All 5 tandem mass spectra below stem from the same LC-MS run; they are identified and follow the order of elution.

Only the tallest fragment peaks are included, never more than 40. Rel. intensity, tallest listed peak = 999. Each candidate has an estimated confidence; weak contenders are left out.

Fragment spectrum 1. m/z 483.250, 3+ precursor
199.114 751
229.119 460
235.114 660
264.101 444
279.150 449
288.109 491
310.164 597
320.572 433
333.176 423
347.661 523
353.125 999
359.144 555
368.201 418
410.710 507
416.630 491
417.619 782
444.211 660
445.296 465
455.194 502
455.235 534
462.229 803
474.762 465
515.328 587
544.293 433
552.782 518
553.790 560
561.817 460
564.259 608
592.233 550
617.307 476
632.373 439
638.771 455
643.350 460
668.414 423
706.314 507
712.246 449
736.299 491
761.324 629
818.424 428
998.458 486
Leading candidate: TLEATNKLDEDAK (confidence 90%)
Modified residues: none; Bond coverage: 4 of 12; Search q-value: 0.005
Ion assignments:
  333.18 y3+
  444.21 y4-H2O+
  552.78 y10++
  617.31 y11++
  818.42 y7+

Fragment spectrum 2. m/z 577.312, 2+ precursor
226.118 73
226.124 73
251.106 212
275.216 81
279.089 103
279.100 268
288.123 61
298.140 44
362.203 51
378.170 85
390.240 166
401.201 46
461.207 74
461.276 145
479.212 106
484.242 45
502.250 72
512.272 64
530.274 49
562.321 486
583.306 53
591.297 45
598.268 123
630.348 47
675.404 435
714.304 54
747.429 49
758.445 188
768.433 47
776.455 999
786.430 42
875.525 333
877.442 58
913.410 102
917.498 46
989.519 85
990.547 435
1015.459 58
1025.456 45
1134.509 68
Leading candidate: YDVTLTADKK (confidence 99%)
Modified residues: none; Bond coverage: 7 of 9; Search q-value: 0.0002
Ion assignments:
  251.11 a2+
  279.10 b2+
  288.12 internal TAD
  378.17 b3+
  390.24 y3+
  461.21 b4-H2O+
  461.28 y4+
  479.21 b4+
  562.32 y5+
  675.40 y6+
  758.45 y7-H2O+
  776.46 y7+
  875.53 y8+
  989.52 b9-H2O+
  990.55 y9+

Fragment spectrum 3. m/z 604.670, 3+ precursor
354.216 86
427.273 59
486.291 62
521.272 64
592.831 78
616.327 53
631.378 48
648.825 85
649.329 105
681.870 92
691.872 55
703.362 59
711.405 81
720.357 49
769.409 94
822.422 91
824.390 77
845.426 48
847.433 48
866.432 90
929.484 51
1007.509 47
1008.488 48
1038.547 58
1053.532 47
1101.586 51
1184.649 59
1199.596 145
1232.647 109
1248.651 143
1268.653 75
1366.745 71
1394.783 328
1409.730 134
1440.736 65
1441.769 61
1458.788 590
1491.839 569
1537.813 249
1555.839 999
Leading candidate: GAKPPIFM[Oxidation]SRPQPEIK (confidence 90%)
Modified residues: oxidation on M8; Bond coverage: 5 of 15; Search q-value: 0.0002
Ion assignments:
  354.22 b4+
  486.29 y4+
  711.41 y6+
  769.41 y13-H2O++
  1101.59 b10+
  1184.65 y10-CH4SO+
  1248.65 y10+
  1394.78 y12-CH4SO+
  1441.77 y12-NH3+
  1458.79 y12+
  1491.84 y13-CH4SO+
  1537.81 y13-H2O+
  1555.84 y13+

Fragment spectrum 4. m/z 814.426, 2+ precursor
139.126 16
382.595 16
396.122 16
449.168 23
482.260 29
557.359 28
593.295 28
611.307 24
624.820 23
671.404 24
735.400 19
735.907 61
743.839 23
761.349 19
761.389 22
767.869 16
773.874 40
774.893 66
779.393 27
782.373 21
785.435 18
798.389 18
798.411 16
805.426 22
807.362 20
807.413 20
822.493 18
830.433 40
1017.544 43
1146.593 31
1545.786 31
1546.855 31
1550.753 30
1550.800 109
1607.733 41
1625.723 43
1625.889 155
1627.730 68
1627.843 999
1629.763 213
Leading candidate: [Gln->pyro-Glu]-QKELESVC[Carbamidomethyl]NPIISK (confidence 90%)
Modified residues: cyclisation to pyroglutamate on the N-terminus and carbamidomethylation on C8; Bond coverage: 4 of 13; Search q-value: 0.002
Ion assignments:
  482.26 b4+
  557.36 y5+
  593.30 b5-H2O+
  611.31 b5+
  671.40 y6+
  779.39 b7-H2O+
  805.43 precursor-H2O++
  1017.54 y9+
  1146.59 y10+
  1627.84 precursor+

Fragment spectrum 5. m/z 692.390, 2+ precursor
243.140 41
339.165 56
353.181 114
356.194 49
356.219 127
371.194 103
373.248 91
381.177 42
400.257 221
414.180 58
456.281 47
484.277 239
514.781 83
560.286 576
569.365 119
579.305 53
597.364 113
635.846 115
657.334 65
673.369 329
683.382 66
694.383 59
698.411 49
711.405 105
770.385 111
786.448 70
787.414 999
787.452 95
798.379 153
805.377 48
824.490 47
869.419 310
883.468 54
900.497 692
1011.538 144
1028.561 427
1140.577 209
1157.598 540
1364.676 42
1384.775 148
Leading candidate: LLEQINIC[Carbamidomethyl]GPVK (confidence 99%)
Modified residues: carbamidomethylation on C8; Bond coverage: 8 of 11; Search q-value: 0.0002
Ion assignments:
  353.18 internal LEQ-H2O
  356.19 internal QIN
  356.22 b3+
  371.19 internal LEQ
  400.26 y4+
  414.18 internal C[Carbamidomethyl]GPV
  456.28 a4+
  484.28 b4+
  514.78 y9++
  560.29 y5+
  569.37 a5+
  579.31 y10++
  597.36 b5+
  635.85 y11++
  673.37 y6+
  683.38 precursor-H2O++
  694.38 b6-NH3+
  711.41 b6+
  770.39 y7-NH3+
  787.41 y7+
  824.49 b7+
  883.47 y8-NH3+
  900.50 y8+
  1011.54 y9-NH3+
  1028.56 y9+
  1140.58 y10-NH3+
  1157.60 y10+

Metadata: Protease: trypsin. MS instrument: timsTOF Pro.